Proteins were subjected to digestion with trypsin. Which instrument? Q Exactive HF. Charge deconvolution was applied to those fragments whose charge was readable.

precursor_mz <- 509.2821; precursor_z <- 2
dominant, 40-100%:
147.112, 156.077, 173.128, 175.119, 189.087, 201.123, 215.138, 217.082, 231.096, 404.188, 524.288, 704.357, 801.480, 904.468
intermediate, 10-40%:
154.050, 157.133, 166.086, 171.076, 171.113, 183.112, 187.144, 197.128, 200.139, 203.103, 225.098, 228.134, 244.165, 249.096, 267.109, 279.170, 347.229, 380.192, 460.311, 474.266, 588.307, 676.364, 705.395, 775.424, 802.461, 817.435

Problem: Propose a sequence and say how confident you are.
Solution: ISITEGIER
Assignment confidence: fairly confident
Alternatives: SENLNLSIK [doubtful]
More than one sequence is compatible with the scan.

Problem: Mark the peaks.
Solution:
y1: 175.119
y4: 474.266
y6: 704.357
y7: 817.435
y8: 904.468
b2: 201.123
b2-H2O: 183.112
a2: 173.128